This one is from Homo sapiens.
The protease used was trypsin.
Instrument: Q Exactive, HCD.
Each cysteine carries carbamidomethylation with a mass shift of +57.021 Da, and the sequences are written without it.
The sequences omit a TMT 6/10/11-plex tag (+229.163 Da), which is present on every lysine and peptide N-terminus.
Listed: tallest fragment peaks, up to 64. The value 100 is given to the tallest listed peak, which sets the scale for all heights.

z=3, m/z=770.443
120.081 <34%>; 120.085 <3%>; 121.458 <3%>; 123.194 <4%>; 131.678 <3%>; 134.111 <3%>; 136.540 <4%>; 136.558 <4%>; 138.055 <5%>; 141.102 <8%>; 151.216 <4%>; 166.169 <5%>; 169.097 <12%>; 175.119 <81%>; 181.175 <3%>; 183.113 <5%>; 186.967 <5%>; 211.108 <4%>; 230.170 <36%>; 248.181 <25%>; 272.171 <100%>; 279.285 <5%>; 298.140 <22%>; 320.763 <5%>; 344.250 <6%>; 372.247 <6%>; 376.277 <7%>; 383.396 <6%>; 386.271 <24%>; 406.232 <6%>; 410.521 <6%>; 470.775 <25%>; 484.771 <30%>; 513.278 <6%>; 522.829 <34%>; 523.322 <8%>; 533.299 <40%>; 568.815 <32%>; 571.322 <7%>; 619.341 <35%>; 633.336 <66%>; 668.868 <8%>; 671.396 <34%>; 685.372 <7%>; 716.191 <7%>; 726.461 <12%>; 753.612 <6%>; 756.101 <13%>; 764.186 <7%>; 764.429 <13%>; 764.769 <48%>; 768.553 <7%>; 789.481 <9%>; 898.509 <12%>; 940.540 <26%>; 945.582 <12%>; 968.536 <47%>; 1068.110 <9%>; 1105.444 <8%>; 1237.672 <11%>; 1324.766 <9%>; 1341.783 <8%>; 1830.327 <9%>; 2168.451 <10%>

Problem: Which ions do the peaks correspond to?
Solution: [(175.12, "y1 +R"), (372.25, "y6++"), (945.58, "y8 +TT"), (522.83, "y9++ +V"), (1341.78, "y12 +PAE"), (671.40, "y12++"), (764.43, "y14++ +GE"), (386.27, "b1 +R"), (968.54, "b7"), (484.77, "b7++"), (533.30, "b8++ +P"), (568.82, "b9++ +A"), (633.34, "b10++ +E"), (1068.11, "b18++"), (726.46, "y6-NH3"), (1324.77, "y12-NH3"), (940.54, "a7"), (764.77, "p-NH3+++"), (141.10, "internal PA-CO"), (169.10, "internal PA"), (298.14, "internal EPA"), (230.17, "intact tag")]

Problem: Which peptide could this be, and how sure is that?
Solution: {"REPAVGEPAEVTTTVLVRR": "99%"}

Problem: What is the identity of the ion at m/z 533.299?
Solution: m/z 533.299 is assigned as b8++, that is, the first 8 residues (REPAVGEP), charge 2+.

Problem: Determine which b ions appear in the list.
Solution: b1, b7, b8, b9, b10 and b18.

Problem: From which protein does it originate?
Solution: Intercellular adhesion molecule 1 (ICAM1, P05362), residues 159 to 177.